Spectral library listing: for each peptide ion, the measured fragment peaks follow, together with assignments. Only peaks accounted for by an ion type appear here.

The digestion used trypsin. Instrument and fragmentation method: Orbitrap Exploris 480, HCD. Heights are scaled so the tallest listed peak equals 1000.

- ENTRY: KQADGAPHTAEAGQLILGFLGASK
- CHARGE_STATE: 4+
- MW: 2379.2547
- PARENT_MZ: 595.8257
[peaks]
> peak 101.072 / 79 "imm. Q"
> peak 120.082 / 134 "imm. F"
> peak 129.103 / 205 "y1-H2O"
> peak 362.206 / 117 "y4"
> peak 475.291 / 126 "y5"
> peak 553.769 / 138 "b11 2+"
> peak 554.261 / 93 "b6-NH3"
> peak 571.281 / 67 "b6"
> peak 589.288 / 170 "b12 2+"
> peak 617.801 / 229 "b13 2+"
> peak 622.356 / 100 "y6"
> peak 673.315 / 80 "b14-NH3 2+"
> peak 679.385 / 630 "y7"
> peak 681.828 / 1000 "b14 2+"
> peak 729.369 / 79 "b15-H2O 2+"
> peak 738.369 / 594 "b15 2+"
> peak 792.470 / 477 "y8"
> peak 794.914 / 69 "b16 2+"
> peak 805.404 / 67 "b8"
END
ID confidence: very high

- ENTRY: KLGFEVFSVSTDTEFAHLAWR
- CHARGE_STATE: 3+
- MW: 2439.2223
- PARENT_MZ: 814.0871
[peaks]
> peak 110.072 / 463 "imm. H"
> peak 120.081 / 693 "imm. F"
> peak 175.120 / 471 "y1"
> peak 341.695 / 618 "y5 2+"
> peak 361.201 / 299 "y2"
> peak 432.238 / 819 "y3"
> peak 450.749 / 324 "y7 2+"
> peak 545.324 / 787 "y4"
> peak 565.798 / 363 "y9 2+"
> peak 674.401 / 483 "b6"
> peak 682.383 / 1000 "y5"
> peak 717.352 / 382 "y12 2+"
> peak 753.421 / 960 "y6"
> peak 808.415 / 394 "p-NH3 3+"
> peak 821.469 / 411 "b7"
> peak 883.923 / 368 "y15 2+"
> peak 900.489 / 949 "y7"
> peak 908.485 / 481 "b8"
> peak 1007.560 / 501 "b9"
> peak 1029.531 / 456 "y8"
> peak 1100.044 / 365 "y19 2+"
> peak 1130.578 / 482 "y9"
> peak 1245.613 / 348 "y10"
> peak 1346.659 / 339 "y11"
> peak 1433.692 / 744 "y12"
END
ID confidence: very high